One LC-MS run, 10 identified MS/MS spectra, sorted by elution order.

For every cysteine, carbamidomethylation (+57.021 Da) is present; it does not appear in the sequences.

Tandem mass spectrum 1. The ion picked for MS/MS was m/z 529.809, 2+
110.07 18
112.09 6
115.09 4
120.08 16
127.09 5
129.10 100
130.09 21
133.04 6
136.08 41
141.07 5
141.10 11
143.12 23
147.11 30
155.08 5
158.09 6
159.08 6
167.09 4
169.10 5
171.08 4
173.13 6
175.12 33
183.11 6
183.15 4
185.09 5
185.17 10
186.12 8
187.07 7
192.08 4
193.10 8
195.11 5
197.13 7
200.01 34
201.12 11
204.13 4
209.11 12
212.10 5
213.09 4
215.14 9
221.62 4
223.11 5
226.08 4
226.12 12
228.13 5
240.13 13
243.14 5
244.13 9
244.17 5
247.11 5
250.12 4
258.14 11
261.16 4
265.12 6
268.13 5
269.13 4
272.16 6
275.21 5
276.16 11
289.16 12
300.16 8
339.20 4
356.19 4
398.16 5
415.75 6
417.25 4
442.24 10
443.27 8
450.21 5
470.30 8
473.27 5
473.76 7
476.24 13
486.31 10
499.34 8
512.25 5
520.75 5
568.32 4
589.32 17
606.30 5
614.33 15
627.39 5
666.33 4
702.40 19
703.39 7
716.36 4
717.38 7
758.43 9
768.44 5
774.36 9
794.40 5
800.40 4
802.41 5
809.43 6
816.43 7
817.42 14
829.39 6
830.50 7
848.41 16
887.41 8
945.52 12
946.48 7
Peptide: IDKLIAEEK
Match probability: 0.99
Labelled peaks:
mz,ion
129.10,y1-H2O
147.11,y1
130.09,y1-NH3
702.40,y6
589.32,y5
476.24,y4
945.52,y8
276.16,y2
258.14,y2-H2O
201.12,a2
470.30,b4
830.50,y7
415.75,y7^2
473.27,y8^2
339.20,b3-H2O

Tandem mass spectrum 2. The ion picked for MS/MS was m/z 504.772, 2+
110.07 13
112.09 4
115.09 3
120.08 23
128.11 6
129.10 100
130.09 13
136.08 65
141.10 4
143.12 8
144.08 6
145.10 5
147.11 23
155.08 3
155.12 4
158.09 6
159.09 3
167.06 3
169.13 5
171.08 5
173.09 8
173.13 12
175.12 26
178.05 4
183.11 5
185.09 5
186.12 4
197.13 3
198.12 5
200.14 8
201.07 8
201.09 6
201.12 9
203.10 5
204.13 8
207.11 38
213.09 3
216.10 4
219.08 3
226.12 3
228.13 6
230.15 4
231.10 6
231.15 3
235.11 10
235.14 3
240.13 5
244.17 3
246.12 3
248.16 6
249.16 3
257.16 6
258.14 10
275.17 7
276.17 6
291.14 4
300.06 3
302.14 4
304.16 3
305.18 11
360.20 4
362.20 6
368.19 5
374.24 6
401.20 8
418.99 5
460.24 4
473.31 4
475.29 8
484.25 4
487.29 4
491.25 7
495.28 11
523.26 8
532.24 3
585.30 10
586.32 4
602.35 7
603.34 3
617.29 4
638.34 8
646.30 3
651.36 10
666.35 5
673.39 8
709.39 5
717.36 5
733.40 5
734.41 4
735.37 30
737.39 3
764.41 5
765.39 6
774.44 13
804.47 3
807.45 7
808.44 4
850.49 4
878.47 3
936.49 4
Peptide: AYTAEVVQK
Match probability: 0.99
Labelled peaks:
mz,ion
129.10,y1-H2O
136.08,immonium Y
207.11,a2
147.11,y1
774.44,y7
130.09,y1-NH3
258.14,y2-NH3
235.11,b2
673.39,y6
401.20,internal TAEV
602.35,y5
275.17,y2
257.16,y2-H2O
374.24,y3
302.14,internal TAE
473.31,y4
617.29,b6-H2O
460.24,y8-H2O^2

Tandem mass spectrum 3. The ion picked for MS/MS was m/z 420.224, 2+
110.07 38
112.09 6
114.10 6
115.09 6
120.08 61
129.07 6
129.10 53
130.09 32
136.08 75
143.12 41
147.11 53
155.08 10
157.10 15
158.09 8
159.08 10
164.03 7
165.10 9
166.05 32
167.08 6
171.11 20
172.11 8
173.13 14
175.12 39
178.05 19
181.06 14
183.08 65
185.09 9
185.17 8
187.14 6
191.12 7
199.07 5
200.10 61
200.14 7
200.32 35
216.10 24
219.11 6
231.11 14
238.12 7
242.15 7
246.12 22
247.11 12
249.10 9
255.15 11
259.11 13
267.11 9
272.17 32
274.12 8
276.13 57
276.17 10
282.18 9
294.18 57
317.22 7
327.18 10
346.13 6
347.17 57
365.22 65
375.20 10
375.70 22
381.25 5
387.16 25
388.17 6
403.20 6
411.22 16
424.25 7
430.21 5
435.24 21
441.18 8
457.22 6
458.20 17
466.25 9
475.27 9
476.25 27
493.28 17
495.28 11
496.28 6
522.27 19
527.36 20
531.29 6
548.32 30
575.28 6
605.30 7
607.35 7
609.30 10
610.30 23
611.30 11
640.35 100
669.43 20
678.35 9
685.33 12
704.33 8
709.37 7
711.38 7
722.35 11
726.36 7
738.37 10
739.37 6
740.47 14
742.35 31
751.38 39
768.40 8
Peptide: AQFQAFK
Match probability: 0.99
Labelled peaks:
mz,ion
640.35,y5
183.08,b2-NH3
365.22,y3
120.08,immonium F
200.10,b2
347.17,b3
294.18,y2
147.11,y1
129.10,y1-H2O
751.38,y6-NH3
130.09,y1-NH3
476.25,y4-NH3
458.20,b4-NH3
493.28,y4
411.22,parent-H2O^2
276.17,y2-H2O
475.27,y4-H2O
172.11,a2
768.40,y6
457.22,b4-H2O

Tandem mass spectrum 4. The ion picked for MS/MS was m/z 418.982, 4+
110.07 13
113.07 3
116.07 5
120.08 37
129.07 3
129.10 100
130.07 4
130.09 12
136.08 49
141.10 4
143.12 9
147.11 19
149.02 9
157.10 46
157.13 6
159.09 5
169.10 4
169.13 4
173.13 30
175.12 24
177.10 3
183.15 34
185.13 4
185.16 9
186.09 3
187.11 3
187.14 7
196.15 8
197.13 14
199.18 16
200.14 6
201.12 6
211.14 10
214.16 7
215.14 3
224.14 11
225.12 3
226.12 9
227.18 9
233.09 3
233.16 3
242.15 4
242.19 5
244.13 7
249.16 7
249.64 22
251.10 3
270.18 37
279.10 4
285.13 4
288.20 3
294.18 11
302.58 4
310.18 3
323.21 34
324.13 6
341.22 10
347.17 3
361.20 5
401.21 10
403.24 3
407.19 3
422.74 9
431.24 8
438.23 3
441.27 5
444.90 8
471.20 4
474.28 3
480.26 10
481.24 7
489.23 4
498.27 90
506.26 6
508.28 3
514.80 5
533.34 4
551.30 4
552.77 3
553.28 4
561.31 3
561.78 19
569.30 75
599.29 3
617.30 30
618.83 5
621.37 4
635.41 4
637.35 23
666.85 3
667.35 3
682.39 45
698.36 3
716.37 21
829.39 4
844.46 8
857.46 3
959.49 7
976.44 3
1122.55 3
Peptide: QLVPIYDKVGEHFK
Match probability: 0.99
Labelled peaks:
mz,ion
129.10,y1-H2O
136.08,immonium Y
120.08,immonium F
323.21,b3-H2O
617.30,y5
716.37,y6
147.11,y1
561.78,y9^2
110.07,immonium H
130.09,y1-NH3
294.18,y2
224.14,b2-H2O
480.26,y8^2
341.22,b3
422.74,y7^2
444.90,y11^3
844.46,y7
431.24,y3
214.16,a2
959.49,y8
506.26,internal YDKV
242.15,b2
533.34,b5-H2O
553.28,y9-NH3^2
471.20,internal GEHF
225.12,b2-NH3
407.19,internal YDK
667.35,y11^2 isotope
1122.55,y9
666.85,y11^2
698.36,y6-H2O
599.29,y5-H2O
552.77,y9-H2O^2

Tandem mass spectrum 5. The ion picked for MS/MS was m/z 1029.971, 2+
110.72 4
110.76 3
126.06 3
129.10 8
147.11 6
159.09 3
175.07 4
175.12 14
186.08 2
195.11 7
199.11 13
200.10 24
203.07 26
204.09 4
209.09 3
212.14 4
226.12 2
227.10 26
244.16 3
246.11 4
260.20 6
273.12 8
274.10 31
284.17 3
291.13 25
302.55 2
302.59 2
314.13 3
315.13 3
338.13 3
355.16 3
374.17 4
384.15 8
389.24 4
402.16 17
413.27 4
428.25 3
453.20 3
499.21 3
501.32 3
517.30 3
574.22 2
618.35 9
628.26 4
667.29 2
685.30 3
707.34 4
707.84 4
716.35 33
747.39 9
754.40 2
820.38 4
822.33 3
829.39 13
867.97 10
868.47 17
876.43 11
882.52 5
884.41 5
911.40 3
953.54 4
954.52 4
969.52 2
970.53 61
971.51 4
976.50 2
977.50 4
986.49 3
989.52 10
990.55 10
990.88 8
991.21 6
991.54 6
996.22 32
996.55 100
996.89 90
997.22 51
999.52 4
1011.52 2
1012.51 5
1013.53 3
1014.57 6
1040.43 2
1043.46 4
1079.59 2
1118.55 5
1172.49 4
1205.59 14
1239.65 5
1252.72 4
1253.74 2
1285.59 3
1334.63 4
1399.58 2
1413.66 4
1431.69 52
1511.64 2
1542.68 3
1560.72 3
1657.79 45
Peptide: SDAQPEPESELEETQELK
Match probability: 0.99
Labelled peaks:
mz,ion
1431.69,y12
1657.79,y14
716.35,y12^2
274.10,b3
203.07,b2
402.16,b4
1205.59,y10
829.39,y14^2
876.43,y7
989.52,y8
618.35,y5
747.39,y6
129.10,y1-H2O
384.15,b4-H2O
147.11,y1
260.20,y2
1118.55,y9
884.41,y15-H2O^2
175.07,a2
820.38,y14-H2O^2
628.26,b6
374.17,a4
246.11,a3
1413.66,y12-H2O
707.84,y12-NH3^2
389.24,y3
707.34,y12-H2O^2
971.51,y8-H2O
1334.63,y11
315.13,internal DAQ
314.13,internal PES
499.21,b5
517.30,y4
453.20,internal PEPE
1560.72,y13
685.30,internal PESELE
355.16,internal QPE

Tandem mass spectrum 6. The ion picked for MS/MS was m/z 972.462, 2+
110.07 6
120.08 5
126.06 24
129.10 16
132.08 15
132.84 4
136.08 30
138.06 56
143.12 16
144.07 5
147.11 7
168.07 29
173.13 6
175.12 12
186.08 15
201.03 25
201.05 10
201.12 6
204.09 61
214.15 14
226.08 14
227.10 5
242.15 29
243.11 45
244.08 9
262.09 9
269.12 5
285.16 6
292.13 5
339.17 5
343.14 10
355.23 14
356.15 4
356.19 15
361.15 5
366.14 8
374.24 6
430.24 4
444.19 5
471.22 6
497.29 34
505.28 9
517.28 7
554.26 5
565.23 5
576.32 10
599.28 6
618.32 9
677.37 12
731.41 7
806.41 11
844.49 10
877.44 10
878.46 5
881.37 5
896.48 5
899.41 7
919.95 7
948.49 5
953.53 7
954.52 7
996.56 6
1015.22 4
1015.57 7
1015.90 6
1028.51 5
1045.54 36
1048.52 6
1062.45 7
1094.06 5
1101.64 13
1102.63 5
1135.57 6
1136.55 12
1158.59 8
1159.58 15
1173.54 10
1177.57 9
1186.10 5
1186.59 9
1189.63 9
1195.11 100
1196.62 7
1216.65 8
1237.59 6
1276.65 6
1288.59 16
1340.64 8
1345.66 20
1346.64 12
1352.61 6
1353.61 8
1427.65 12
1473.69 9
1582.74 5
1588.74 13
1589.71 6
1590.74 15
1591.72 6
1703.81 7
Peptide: NQLDGAGENPAAETAMNLK
Match probability: 0.99
Labelled peaks:
mz,ion
243.11,b2
1045.54,y10
1345.66,y13
129.10,y1-H2O
356.19,b3
1159.58,y11
226.08,b2-NH3
1588.74,y16
677.37,y6
806.41,y7
576.32,y5
877.44,y8
1473.69,y15
505.28,y4
147.11,y1
374.24,y3
599.28,b6
471.22,b4
1028.51,y10-NH3
948.49,y9
339.17,b3-NH3
881.37,b9-H2O

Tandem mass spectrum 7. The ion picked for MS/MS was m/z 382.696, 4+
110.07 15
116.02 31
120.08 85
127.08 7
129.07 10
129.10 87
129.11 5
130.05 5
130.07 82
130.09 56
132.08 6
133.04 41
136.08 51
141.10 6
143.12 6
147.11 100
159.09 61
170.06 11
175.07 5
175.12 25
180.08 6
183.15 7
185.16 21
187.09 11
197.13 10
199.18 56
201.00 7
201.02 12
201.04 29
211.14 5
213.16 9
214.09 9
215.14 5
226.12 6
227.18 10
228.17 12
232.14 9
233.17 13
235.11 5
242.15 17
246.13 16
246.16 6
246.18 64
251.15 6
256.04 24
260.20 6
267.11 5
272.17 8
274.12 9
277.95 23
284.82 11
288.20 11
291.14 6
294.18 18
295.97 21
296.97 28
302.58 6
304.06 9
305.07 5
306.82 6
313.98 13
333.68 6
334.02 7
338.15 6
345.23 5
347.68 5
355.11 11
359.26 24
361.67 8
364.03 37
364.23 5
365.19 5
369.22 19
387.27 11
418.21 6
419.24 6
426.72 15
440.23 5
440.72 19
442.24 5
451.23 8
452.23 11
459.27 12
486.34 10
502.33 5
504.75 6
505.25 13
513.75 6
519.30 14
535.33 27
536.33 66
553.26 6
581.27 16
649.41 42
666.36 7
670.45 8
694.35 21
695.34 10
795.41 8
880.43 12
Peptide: DKAHELWECIVK
Match probability: 0.99
Labelled peaks:
mz,ion
147.11,y1
129.10,y1-H2O
246.18,y2
159.09,immonium W
130.09,y1-NH3
133.04,immonium C(cam)
359.26,y3
694.35,b6
440.72,b7^2
581.27,b5
110.07,immonium H
519.30,y4
505.25,b8^2
880.43,b7
228.17,y2-H2O
452.23,b4
451.23,internal AHEL
666.36,a6
226.12,b2-H2O
338.15,internal AHE
291.14,b5^2
347.68,b6^2

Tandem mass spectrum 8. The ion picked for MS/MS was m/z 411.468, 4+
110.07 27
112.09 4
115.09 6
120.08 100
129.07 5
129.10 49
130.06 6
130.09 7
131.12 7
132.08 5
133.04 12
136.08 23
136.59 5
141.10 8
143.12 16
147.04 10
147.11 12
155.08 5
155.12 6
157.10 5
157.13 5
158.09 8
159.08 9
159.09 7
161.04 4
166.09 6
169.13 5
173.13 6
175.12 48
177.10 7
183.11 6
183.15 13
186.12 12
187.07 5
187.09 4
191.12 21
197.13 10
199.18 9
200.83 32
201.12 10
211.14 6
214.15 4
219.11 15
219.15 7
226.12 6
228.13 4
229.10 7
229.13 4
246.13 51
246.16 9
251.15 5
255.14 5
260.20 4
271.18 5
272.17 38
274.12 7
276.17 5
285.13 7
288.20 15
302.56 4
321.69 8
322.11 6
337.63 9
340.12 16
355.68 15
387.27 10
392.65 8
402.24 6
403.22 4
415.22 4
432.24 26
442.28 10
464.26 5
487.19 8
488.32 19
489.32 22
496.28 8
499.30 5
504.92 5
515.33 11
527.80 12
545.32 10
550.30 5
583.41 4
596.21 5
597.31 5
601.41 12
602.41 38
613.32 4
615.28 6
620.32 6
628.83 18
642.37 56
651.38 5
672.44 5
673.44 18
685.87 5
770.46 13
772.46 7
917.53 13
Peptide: ICLSDHFKPLWAR
Match probability: 0.99
Labelled peaks:
mz,ion
120.08,immonium F
642.37,y5
246.13,a2
175.12,y1
110.07,immonium H
432.24,y3
628.83,y10^2
340.12,internal SDH
917.53,y7
770.46,y6
133.04,immonium C(cam)
527.80,y8^2
545.32,y4
246.16,y2
487.19,internal SDHF
158.09,y1-NH3
321.69,y5^2
159.09,immonium W
274.12,b2
322.11,internal SDH-H2O
620.32,y10-NH3^2
597.31,b10-H2O^2
229.13,y2-NH3
112.09,immonium R-NH3

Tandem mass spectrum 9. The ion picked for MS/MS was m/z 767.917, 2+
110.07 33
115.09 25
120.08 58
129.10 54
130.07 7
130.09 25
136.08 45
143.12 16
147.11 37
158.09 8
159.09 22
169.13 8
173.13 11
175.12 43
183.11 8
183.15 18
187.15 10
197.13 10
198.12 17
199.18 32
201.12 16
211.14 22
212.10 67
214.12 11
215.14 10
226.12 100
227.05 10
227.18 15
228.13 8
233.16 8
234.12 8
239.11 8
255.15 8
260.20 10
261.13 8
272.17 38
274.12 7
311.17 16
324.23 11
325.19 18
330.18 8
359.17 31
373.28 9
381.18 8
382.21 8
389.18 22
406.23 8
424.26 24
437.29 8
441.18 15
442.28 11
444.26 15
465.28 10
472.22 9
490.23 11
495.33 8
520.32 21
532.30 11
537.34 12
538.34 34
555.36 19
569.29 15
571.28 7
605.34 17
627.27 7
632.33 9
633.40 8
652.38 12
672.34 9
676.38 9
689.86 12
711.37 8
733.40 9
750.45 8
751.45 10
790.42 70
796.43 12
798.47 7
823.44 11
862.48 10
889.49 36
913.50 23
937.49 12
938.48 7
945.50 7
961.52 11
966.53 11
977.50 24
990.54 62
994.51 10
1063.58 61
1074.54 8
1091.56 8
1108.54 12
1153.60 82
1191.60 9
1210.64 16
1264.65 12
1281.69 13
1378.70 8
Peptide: IPNFPGINIYTASK
Match probability: 0.99
Labelled peaks:
mz,ion
1063.58,y10
120.08,immonium F
129.10,y1-H2O
136.08,immonium Y
147.11,y1
130.09,y1-NH3
211.14,b2
325.19,b3
183.15,a2
1210.64,y11
569.29,y5
796.43,y7
966.53,b9
532.30,y10^2
711.37,y13^2
406.23,y4

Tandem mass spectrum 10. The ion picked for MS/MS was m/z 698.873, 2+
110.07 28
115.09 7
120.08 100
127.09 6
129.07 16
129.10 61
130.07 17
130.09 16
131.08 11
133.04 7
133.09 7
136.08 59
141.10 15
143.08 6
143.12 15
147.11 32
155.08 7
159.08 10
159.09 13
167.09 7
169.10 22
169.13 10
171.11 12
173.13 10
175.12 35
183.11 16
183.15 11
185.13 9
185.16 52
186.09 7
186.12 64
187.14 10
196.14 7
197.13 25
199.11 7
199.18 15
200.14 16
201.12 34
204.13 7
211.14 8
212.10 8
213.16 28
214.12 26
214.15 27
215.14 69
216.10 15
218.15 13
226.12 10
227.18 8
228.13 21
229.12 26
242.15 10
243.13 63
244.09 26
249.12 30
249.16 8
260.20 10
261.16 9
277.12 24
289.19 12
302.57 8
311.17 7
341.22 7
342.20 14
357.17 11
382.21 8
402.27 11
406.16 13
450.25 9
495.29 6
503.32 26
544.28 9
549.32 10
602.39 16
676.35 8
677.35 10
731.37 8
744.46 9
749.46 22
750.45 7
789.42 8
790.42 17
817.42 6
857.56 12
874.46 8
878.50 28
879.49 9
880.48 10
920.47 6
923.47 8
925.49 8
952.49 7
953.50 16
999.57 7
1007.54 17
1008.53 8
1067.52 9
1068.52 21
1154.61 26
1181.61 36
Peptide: LEFEEFVTLAAK
Match probability: 0.99
Labelled peaks:
mz,ion
120.08,immonium F
215.14,a2
243.13,b2
129.10,y1-H2O
201.12,y2-NH3
147.11,y1
878.50,y8
1154.61,y10
503.32,y5
749.46,y7
1007.54,y9
130.09,y1-NH3
602.39,y6
200.14,y2-H2O
406.16,internal EFE
218.15,y2
289.19,y3
402.27,y4

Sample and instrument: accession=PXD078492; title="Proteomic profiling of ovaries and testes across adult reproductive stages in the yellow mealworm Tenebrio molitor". The sample was taken from Tenebrio molitor. Recorded for this sample: material: ovary; time: 1 days post-eclosion. Enzyme used for proteolysis: trypsin. Mass spectrometer Q Exactive HF, fragmentation HCD.